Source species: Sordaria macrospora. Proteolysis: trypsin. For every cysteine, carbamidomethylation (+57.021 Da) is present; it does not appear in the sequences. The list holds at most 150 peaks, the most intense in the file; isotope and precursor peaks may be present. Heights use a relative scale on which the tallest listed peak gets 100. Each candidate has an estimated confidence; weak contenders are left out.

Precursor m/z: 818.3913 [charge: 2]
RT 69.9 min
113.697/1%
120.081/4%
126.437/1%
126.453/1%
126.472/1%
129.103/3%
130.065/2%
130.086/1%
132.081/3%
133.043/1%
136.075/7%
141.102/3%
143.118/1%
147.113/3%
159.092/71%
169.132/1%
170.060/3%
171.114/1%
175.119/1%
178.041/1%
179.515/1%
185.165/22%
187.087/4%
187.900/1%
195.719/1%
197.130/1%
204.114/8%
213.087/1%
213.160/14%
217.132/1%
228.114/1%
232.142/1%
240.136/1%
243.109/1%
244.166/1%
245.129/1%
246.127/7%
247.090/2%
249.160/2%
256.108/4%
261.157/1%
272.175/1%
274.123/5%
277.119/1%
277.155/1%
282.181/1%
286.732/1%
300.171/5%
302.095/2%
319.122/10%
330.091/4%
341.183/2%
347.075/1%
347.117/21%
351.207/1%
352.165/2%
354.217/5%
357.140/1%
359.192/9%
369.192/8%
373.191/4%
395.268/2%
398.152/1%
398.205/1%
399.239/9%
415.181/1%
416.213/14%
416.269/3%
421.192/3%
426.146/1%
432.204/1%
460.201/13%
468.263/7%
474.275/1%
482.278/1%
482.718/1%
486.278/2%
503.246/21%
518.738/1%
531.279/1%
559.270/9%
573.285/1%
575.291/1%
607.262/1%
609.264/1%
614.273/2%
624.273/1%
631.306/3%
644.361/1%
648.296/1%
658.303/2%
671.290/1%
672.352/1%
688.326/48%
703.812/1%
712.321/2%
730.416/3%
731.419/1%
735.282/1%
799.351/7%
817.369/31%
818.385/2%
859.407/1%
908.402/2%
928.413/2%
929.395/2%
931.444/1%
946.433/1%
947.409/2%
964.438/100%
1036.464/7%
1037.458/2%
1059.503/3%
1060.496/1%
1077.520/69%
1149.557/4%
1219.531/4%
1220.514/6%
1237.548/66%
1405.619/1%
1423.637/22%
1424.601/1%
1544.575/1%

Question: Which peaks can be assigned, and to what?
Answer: 147.11 y(1) +K, 359.19 y(3) +PD, 416.21 y(4) +G, 503.25 y(5) +S, 631.31 y(6) +Q, 688.33 y(7) +G, 964.44 y(9) +FE, 482.72 y(9)²⁺, 1077.52 y(10) +I, 1237.55 y(11) +C, 1423.64 y(12) +W, 712.32 y(12)²⁺, 213.16 b(2) +VL, 399.24 b(3) +W, 559.27 b(4) +C, 672.35 b(5) +I, 129.10 y(1)-H2O, 130.09 y(1)-NH3, 341.18 y(3)-H2O, 398.21 y(4)-H2O, 614.27 y(6)-NH3, 799.35 y(8)-H2O, 946.43 y(9)-H2O, 947.41 y(9)-NH3, 1059.50 y(10)-H2O, 1219.53 y(11)-H2O, 1220.51 y(11)-NH3, 1405.62 y(12)-H2O, 703.81 y(12)-NH3²⁺, 185.17 a(2), 531.28 a(4), 644.36 a(5), 213.09 int(PD), 246.13 int(CI-CO), 261.16 int(IF), 272.18 int(LW-CO), 274.12 int(CI), 277.12 int(FE), 300.17 int(LW), 319.12 int(WC-CO), 347.12 int(WC), 357.14 int(SGPD), 421.19 int(CIF), 460.20 int(LWC), 573.29 int(LWCI), 120.08 imm F, 133.04 imm C(cam), 159.09 imm W

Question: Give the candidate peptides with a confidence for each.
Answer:
  VLWCIFEGQSGPDK (very likely)

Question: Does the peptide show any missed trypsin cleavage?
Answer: No missed sites.

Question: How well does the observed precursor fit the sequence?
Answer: The m/z calculates to 818.3954, so the error is -5.0 ppm.